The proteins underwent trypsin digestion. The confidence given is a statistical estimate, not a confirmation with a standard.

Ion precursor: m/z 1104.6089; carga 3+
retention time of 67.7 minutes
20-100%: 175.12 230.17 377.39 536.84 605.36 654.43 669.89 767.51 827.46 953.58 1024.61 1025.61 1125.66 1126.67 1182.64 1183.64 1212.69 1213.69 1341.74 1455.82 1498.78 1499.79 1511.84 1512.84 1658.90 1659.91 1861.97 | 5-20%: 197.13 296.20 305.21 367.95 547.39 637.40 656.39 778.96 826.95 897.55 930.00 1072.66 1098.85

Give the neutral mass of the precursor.
M = (m/z − 1.00728) × 3 = 3310.805 Da.

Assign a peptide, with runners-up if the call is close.
(+304.21)-K(+304.21)TFSHELSDFGLESTAGEIPVVAIR
Confidence: 99%

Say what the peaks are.
1512.84  y15 isotope
1213.69  y12 isotope
1212.69  y12
1341.74  y13
1511.84  y15
654.43  y6
669.89  b6²⁺
1025.61  y10 isotope
1024.61  y10
767.51  y7
953.58  y9
175.12  y1
827.46  b9²⁺
1658.90  y16
1126.67  y11 isotope
605.36  b5²⁺
536.84  b4²⁺
1125.66  y11
637.40  y6-NH3
197.13  int PV
296.20  int PVV
305.21  whole tag
1072.66  b4

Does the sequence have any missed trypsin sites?
1 missed, following K1.

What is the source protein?
Protein disulfide-isomerase A3 (PDIA3, P30101), residues 305 to 329.

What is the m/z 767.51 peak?
m/z 767.51 is due to y7, that is, the last 7 residues (IPVVAIR), charge 1+.